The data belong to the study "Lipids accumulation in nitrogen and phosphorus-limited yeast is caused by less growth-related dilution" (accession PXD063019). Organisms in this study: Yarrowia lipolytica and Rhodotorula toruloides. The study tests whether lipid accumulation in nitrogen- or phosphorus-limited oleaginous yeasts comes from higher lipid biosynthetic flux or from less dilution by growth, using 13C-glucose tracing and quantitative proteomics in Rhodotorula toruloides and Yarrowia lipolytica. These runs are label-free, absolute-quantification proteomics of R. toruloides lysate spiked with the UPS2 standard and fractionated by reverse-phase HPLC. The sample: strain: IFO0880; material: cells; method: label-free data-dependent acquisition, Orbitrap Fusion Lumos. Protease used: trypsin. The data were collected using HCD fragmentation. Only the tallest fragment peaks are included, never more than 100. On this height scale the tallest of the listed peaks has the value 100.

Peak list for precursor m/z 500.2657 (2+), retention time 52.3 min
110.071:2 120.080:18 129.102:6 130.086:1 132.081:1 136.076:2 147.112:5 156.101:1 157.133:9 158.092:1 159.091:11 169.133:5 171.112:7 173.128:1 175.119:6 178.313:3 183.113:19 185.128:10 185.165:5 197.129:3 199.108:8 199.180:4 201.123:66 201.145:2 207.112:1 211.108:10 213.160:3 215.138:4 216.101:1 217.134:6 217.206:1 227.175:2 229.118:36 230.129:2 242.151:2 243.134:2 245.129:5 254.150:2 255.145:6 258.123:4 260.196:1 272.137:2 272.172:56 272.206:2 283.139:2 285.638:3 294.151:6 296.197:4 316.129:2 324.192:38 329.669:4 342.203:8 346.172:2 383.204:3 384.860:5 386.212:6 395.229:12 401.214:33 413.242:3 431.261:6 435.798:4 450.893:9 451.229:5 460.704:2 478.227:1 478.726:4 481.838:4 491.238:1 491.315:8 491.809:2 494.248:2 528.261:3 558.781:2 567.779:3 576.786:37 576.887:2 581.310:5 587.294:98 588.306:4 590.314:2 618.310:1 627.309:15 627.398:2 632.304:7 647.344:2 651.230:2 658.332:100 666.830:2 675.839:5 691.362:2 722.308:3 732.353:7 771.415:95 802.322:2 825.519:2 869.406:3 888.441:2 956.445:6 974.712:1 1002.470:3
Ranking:
#1 EVLAWEPR - 99%
Mass error: -1.7 ppm
Bonds covered: 6 of 7
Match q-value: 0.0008
Neutral mass: 998.517 Da
Order taken from the database: E1-V2
Assignments: 175.119 [y1+], 272.172 [y2+], 401.214 [y3+], 587.294 [y4+], 294.151 [y4++], 658.332 [y5+], 329.669 [y5++], 771.415 [y6+], 386.212 [y6++], 229.118 [b2+], 342.203 [b3+], 413.242 [b4+], 158.092 [y1-NH3+], 255.145 [y2-NH3+], 383.204 [y3-H2O+], 285.638 [y4-NH3++], 211.108 [b2-H2O+], 324.192 [b3-H2O+], 395.229 [b4-H2O+], 581.310 [b5-H2O+], 201.123 [a2+], 157.133 [internal-LA-CO], 185.128 [internal-LA], 185.165 [internal-VL-CO], 213.160 [internal-VL], 230.129 [internal-AW-CO], 258.123 [internal-AW], 316.129 [internal-WE], 159.091 [immonium W]